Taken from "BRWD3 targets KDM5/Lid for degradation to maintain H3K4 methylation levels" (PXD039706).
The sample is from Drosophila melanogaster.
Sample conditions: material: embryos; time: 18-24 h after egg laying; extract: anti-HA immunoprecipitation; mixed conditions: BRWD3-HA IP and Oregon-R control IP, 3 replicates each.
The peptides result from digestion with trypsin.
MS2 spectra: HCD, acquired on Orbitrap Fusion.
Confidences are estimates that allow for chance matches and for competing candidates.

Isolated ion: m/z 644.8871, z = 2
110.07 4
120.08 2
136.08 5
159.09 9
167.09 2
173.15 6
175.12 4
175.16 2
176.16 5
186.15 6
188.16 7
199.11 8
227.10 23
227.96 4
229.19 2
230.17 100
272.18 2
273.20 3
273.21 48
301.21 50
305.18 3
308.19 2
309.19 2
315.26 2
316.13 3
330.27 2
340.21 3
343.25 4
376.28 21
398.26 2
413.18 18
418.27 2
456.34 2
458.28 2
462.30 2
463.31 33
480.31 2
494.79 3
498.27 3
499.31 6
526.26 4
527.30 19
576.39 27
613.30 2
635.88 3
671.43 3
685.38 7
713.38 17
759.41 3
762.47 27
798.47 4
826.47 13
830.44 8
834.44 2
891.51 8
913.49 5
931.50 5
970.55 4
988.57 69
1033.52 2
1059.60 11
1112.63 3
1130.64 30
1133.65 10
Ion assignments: y1 +K(tmt) = 376.28, y2 +S = 463.31, y3 +L = 576.39, y4 +W = 762.47, y5 +E = 891.51, y6 +P = 988.57, y6++ = 494.79, b1 +(tmt)-A = 301.21, b2 +P = 398.26, b3 +E = 527.30, b4 +W = 713.38, b5 +L = 826.47, b6 +S = 913.49, y6-H2O = 970.55, a1 = 273.21, a3 = 499.31, a4 = 685.38, a5 = 798.47, prec-H2O++ = 635.88, int(PE-CO) = 199.11, int(PE) = 227.10, int(EW) = 316.13, int(PEW) = 413.18, int(PEWL) = 526.26, int(PEWLS) = 613.30, imm(W) = 159.09, cleaved tag = 230.17
Peptide call: (tmt)-APEWLSK(tmt)
Conf.: near certain
Molecular formula: C55[13C]8H99N11[15N]2O15
Monoisotopic mass: 1287.7593 Da
Share of listed intensity explained: 76%
Backbone bonds with an ion: 6 of 6
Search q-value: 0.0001
Neutral mass: 1287.760 Da
Residues the ladder does not order: none